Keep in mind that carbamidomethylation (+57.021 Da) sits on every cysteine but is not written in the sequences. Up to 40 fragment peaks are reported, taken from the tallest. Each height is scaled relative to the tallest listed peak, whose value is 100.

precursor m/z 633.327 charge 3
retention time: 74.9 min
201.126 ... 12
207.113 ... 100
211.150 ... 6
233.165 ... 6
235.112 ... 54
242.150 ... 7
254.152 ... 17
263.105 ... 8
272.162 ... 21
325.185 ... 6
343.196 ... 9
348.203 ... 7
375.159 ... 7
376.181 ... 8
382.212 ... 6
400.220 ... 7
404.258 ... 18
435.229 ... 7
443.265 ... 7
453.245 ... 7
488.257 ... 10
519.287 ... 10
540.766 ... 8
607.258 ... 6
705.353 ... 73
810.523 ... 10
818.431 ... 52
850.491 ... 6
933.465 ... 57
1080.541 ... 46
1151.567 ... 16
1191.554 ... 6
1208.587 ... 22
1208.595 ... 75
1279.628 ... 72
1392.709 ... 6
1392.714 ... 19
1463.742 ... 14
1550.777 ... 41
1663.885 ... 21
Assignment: SFISALAGAFDIGEDKTR
How sure: 99%
PTMs: none; Molecular formula: C84H132N22O28; Calculated mass: 1896.9581 Da; Backbone bonds with an ion: 13 of 17; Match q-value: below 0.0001; Neutral mass: 1896.959 Da; Stretches of unproven order: S1-F2, G13-E14, K16-R18
Fragment matches:
201.126 ... 12 (unknown)
207.113 ... 100 (a_2)
211.150 ... 6 (unknown)
233.165 ... 6 (unknown)
235.112 ... 54 (b_2)
242.150 ... 7 (internal-LAG)
254.152 ... 17 (internal-ISA-H2O)
263.105 ... 8 (unknown)
272.162 ... 21 (internal-ISA)
325.185 ... 6 (unknown)
343.196 ... 9 (internal-SALA)
348.203 ... 7 (unknown)
375.159 ... 7 (unknown)
376.181 ... 8 (unknown)
382.212 ... 6 (unknown)
400.220 ... 7 (unknown)
404.258 ... 18 (y_3)
435.229 ... 7 (b_4)
443.265 ... 7 (unknown)
453.245 ... 7 (unknown)
488.257 ... 10 (b_5-H2O)
519.287 ... 10 (y_4)
540.766 ... 8 (y_9 2+)
607.258 ... 6 (unknown)
705.353 ... 73 (y_6)
810.523 ... 10 (unknown)
818.431 ... 52 (b_9)
850.491 ... 6 (unknown)
933.465 ... 57 (y_8)
1080.541 ... 46 (b_11)
1151.567 ... 16 (y_10)
1191.554 ... 6 (y_11-NH3)
1208.587 ... 22 (y_11)
1208.595 ... 75 (unknown)
1279.628 ... 72 (y_12)
1392.709 ... 6 (unknown)
1392.714 ... 19 (y_13)
1463.742 ... 14 (y_14)
1550.777 ... 41 (y_15)
1663.885 ... 21 (y_16)

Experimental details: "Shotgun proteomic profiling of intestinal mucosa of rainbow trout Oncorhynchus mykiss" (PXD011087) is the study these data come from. Organism of origin: Oncorhynchus mykiss. Sample details: material: posterior intestinal mucosa; treatment: mock exposure (sterile tryptic soya broth); time: 3 days post exposure; extract: FASP tryptic digest. Enzymatic digestion was performed using trypsin. Source instrument: TripleTOF 5600.